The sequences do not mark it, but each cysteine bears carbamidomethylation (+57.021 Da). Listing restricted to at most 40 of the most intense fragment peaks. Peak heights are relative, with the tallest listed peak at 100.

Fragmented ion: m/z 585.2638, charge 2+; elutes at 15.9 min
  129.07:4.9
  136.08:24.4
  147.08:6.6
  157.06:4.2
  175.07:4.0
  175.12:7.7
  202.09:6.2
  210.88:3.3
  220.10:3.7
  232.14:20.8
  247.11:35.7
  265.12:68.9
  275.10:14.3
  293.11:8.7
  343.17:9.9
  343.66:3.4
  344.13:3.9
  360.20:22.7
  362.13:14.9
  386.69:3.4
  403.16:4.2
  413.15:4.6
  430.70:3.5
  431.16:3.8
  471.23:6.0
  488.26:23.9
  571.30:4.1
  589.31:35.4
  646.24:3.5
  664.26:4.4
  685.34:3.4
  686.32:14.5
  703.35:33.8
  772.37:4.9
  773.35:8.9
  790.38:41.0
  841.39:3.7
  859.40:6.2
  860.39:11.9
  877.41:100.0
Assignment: Q[+0.9840]YSSNTQQGR
Certainty: high, 99%
Other candidates: none
Modified residues: deamidation on Q1 | Elemental formula: C46H72N16O20 | Precursor error: +1.9 ppm | Intensity explained: 87% | Bond coverage: 8 of 9
Peaks accounted for: 136.08 -> Imm-Y, 147.08 -> internal-SS-CO, 157.06 -> internal-SS-H2O, 175.07 -> internal-SS, 175.12 -> y1, 232.14 -> y2, 265.12 -> a2, 275.10 -> b2-H2O, 293.11 -> b2, 343.17 -> y3-NH3, 343.66 -> y6-NH3++, 360.20 -> y3, 362.13 -> b3-H2O, 386.69 -> y7-H2O++, 430.70 -> y8-NH3++, 471.23 -> y4-NH3, 488.26 -> y4, 571.30 -> y5-H2O, 589.31 -> y5, 664.26 -> b6-H2O, 685.34 -> y6-H2O, 686.32 -> y6-NH3, 703.35 -> y6, 772.37 -> y7-H2O, 773.35 -> y7-NH3, 790.38 -> y7, 859.40 -> y8-H2O, 860.39 -> y8-NH3, 877.41 -> y8

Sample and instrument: Taxon: Homo sapiens. Recorded for this sample: material: stimulated saliva; extract: LysC and trypsin digest; method: nano-LC C18 reversed phase, Q Exactive HF, top12 DDA HCD. Precursors were fragmented using HCD.